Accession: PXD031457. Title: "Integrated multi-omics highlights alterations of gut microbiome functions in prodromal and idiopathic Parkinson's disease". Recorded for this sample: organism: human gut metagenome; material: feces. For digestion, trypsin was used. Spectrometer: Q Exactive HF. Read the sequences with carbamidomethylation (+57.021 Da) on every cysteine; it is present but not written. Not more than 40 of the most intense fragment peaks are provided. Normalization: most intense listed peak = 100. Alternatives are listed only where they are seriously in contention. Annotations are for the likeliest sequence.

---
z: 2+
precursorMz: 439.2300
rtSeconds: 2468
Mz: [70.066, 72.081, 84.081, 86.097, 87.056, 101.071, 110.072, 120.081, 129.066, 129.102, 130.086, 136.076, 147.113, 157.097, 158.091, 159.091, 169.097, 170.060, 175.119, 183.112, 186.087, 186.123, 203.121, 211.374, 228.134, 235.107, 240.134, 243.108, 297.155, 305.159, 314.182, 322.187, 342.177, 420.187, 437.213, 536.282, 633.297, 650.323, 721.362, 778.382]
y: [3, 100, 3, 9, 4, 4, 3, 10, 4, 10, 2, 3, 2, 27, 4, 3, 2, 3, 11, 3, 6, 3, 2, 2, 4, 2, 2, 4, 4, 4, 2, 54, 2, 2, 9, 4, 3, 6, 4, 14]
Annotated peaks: 72.08 (Imm-V), 322.19 (y2), 157.10 (b2), 778.38 (y7), 175.12 (y1), 120.08 (Imm-F), 129.10 (a2), 437.21 (y3), 186.09 (int. AN), 650.32 (y5), 101.07 (int. GA-CO), 243.11 (int. GAN), 158.09 (y1-NH3), 536.28 (y4), 721.36 (y6), 305.16 (y2-NH3), 228.13 (b3), 87.06 (Imm-N), 129.07 (int. GA), 633.30 (y5-NH3), 342.18 (b4), 314.18 (a4), 420.19 (y3-NH3)
Putative peptide: VGANVDFR
Confidence in the match: 0.99
Next best: -
Modifications: none
Molecular formula: C38H60N12O12
Precursor mass error: +0.1 ppm
Share of listed intensity explained: 85%
Bond coverage: 7 of 7
Order not shown by the fragments: none